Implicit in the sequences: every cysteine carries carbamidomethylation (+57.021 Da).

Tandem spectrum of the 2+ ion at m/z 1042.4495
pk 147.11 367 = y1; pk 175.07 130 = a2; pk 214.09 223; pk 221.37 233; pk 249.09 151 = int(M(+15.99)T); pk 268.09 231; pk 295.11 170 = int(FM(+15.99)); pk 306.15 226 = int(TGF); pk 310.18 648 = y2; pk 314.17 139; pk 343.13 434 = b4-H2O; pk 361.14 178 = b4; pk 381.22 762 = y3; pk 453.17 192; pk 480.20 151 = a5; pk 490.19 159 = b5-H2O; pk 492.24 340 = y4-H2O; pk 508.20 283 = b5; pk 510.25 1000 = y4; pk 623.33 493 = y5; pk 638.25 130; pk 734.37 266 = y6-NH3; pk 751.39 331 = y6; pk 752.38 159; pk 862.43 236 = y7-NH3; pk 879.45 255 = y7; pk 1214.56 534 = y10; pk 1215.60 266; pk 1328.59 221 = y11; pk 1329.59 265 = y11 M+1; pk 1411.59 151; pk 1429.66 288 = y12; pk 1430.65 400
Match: DSTGFM(+15.99)TNGDYQQIEAYK - very high
Molecular formula: C89H130N22O34S
Error: +0.2 ppm
Share of listed intensity explained: 79%
Cleavages seen: 12 of 17
From protein: Xaa-Pro dipeptidyl-peptidase (pepX, Q04L26)
Residues: 294-311
Protein's organism: Streptococcus pneumoniae

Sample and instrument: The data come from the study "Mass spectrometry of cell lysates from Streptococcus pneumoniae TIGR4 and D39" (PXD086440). Species listed for the study: Streptococcus pneumoniae TIGR4 and Streptococcus pneumoniae D39. Recorded for this sample: strain: TIGR4; genotype: wild type; material: cell lysate; extract: size-exclusion fractions 4-5, >10 kDa, SDS-PAGE band. Digestion of the proteins employed trypsin. Spectra were acquired on Q Exactive HF.